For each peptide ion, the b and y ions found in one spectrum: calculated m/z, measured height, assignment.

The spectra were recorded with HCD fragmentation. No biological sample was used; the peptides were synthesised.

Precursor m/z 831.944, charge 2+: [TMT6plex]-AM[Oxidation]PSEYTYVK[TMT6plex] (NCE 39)
301.207, 100 [b1]; 376.276, 87 [y1]; 448.243, 23 [b2]; 475.344, 39 [y2]; 632.328, 2 [b4]
638.407, 30 [y3]; 739.455, 21 [y4]; 761.370, 4 [b5]; 902.518, 14 [y5]; 924.433, 2 [b6]
1025.481, 3 [b7]; 1031.561, 6 [y6]; 1118.593, 4 [y7]; 1188.544, 1 [b8]; 1215.646, 19 [y8]
1287.613, 1 [b9]

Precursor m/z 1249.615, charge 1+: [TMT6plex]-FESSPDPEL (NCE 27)
358.197, 4 [y3]; 377.239, 4 [b1]; 506.281, 10 [b2]; 570.277, 4 [y5]; 593.313, 8 [b3]
657.309, 2 [y6]; 680.345, 29 [b4]; 892.425, 100 [b6]; 1118.520, 8 [b8]

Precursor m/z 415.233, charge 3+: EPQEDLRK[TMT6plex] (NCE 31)
266.692, 7 [y2 2+]; 323.234, 100 [y3 2+]; 376.276, 18 [y1]; 380.748, 25 [y4 2+]; 445.269, 45 [y5 2+]
509.298, 52 [y6 2+]; 557.825, 4 [y7 2+]

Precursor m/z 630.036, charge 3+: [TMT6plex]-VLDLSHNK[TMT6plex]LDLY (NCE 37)
182.081, 2 [y1]; 295.165, 2 [y2]; 329.239, 10 [b1]; 442.323, 9 [b2]; 447.766, 16 [b6 2+]
504.787, 30 [b7 2+]; 557.350, 100 [b3]; 566.322, 9 [y7 2+]; 609.838, 1 [y8 2+]; 666.380, 4 [y9 2+]
670.434, 41 [b4]; 683.416, 7 [b8 2+]; 723.893, 1 [y10 2+]; 757.466, 80 [b5]; 780.435, 2 [y11 2+]
797.472, 12 [b10 2+]; 880.534, 14 [y5]; 894.525, 4 [b6]; 994.577, 25 [y6]; 1008.568, 2 [b7]
1131.636, 5 [y7]; 1218.668, 2 [y8]